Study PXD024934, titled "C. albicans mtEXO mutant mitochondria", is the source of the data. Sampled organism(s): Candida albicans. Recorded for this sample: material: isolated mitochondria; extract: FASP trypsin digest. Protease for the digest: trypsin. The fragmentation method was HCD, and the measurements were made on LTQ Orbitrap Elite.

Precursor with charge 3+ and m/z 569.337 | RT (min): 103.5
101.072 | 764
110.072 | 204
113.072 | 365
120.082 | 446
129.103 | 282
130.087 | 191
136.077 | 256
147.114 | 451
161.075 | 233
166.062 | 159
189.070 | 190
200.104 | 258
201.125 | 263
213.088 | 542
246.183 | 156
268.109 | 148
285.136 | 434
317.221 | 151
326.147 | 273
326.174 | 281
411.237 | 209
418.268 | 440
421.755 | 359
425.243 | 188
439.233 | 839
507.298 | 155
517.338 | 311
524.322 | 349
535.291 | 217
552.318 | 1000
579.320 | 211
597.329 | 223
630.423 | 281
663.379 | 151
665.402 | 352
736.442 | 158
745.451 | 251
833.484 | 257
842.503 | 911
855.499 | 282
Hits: {"LPNNLIAQPDIVTAVK": "99%"}
Modified residues: none
Calculated monoisotopic mass: 1704.9774 Da
Share of listed intensity explained: 74%
Protein match: Glycerol-3-phosphate dehydrogenase [NAD(+)] (GPD1, Q59XU9)
Protein's organism: Candida albicans
Peaks accounted for: b5+ 552.318 | y8+ 842.503 | b4+ 439.233 | immonium Q 101.072 | internal PD 213.088 | y1+ 147.114 | y4+ 418.268 | y8++ 421.755 | b6+ 665.402 | a5+ 524.322 | y5+ 517.338 | y1-H2O+ 129.103 | internal PDI 326.174 | y6+ 630.423 | internal PNN 326.147 | y4-NH3++ 201.125 | internal AQ 200.104 | y7+ 745.451 | internal PDIVTA 597.329 | b5-NH3+ 535.291 | a4+ 411.237 | y1-NH3+ 130.087 | internal PDIV 425.243 | b7+ 736.442 | y2+ 246.183 | y3+ 317.221